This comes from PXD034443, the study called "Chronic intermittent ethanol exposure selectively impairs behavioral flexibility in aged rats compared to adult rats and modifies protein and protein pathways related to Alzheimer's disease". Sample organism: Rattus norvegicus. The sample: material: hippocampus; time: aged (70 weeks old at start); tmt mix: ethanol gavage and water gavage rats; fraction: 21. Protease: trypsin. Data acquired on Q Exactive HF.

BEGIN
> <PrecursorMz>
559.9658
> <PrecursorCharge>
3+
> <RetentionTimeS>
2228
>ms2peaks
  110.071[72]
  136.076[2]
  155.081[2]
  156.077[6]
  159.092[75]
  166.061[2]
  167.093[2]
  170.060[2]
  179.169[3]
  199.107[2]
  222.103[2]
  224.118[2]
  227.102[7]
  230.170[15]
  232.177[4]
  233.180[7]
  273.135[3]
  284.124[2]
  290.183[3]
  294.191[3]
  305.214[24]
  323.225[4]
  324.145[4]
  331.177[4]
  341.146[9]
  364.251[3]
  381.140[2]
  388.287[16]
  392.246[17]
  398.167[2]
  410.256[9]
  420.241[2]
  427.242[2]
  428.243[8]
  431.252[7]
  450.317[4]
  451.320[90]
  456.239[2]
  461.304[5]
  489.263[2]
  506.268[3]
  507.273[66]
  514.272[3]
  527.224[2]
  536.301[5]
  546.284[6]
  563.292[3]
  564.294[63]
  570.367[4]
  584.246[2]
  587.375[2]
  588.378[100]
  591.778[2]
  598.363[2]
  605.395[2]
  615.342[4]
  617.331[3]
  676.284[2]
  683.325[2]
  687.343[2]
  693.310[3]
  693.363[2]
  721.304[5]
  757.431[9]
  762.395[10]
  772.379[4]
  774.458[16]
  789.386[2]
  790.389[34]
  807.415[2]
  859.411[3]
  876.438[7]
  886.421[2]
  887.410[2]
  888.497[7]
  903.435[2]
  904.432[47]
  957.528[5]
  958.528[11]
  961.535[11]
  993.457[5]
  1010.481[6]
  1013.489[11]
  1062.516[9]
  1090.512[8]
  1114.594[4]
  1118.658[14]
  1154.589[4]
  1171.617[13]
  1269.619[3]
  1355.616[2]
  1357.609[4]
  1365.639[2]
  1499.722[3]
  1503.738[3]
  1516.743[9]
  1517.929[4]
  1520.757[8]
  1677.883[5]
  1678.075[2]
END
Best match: [+304.2071]-SN[+0.9840]GPENWHK[+304.2071] (near certain, 99%)
Modified residues: a TMTpro tag on the N-terminus, deamidation on N2 and a TMTpro tag on K9
Calculated mass: 1676.8768 Da
Precursor error: -0.7 ppm
Intensity explained: 73%
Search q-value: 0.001
Organism: Rattus norvegicus
Neutral mass: 1676.876 Da
Order not shown by the fragments: P4-E5
Marked peaks: 451.320 -> y1, 588.378 -> y2, 774.458 -> y3, 888.497 -> y4, 1114.594 -> y6, 1171.617 -> y7, 392.246 -> b1, 507.273 -> b2, 564.294 -> b3, 790.389 -> b5, 904.432 -> b6, 1090.512 -> b7, 570.367 -> y2-H2O, 757.431 -> y3-NH3, 1154.589 -> y7-NH3, 1269.619 -> y8-NH3, 489.263 -> b2-H2O, 546.284 -> b3-H2O, 772.379 -> b5-H2O, 886.421 -> b6-H2O, 887.410 -> b6-NH3, 364.251 -> a1, 536.301 -> a3, 762.395 -> a5, 876.438 -> a6, 1062.516 -> a7, 1677.883 -> precursor, 155.081 -> int(GP), 199.107 -> int(PE-CO), 227.102 -> int(PE), 284.124 -> int(GPE), 324.145 -> int(WH), 341.146 -> int(PEN), 398.167 -> int(GPEN), 527.224 -> int(PENW), 110.071 -> immonium H, 159.092 -> immonium W, 305.214 -> cleaved tag